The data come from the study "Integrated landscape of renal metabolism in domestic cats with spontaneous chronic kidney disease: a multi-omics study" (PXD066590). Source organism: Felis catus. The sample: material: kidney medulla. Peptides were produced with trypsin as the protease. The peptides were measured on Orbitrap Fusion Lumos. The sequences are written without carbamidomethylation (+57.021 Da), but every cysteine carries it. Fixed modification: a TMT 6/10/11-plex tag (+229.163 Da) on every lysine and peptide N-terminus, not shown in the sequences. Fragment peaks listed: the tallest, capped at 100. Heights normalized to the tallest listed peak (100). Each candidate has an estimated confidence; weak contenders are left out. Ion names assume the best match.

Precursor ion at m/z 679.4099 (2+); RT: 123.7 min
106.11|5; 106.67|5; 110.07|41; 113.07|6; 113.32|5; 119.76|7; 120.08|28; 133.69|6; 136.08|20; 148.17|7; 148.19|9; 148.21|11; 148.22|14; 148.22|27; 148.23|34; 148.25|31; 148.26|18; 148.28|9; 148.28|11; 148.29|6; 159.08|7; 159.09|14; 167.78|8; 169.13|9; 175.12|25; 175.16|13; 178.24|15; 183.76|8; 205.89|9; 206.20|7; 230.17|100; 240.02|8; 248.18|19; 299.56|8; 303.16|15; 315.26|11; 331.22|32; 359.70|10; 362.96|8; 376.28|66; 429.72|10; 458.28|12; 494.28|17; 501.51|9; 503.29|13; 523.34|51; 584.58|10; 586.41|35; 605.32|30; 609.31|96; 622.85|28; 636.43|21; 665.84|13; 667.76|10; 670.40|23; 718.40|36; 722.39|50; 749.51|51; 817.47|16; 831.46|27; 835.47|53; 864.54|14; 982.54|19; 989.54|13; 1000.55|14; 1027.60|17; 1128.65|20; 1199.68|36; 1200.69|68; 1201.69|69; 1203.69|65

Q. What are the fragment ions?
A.
  376.28 y1
  523.34 y2
  636.43 y3
  749.51 y4
  864.54 y5
  1027.60 y6
  331.22 b1
  494.28 b2
  609.31 b3
  722.39 b4
  835.47 b5
  982.54 b6
  817.47 b5-18
  670.40 parent-18^2
  120.08 imm F
  136.08 imm Y
  230.17 cleaved tag

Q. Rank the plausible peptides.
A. TYDLLFK
Confidence in the match: firm, 99%

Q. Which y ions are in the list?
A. y1, y2, y3, y4, y5 and y6.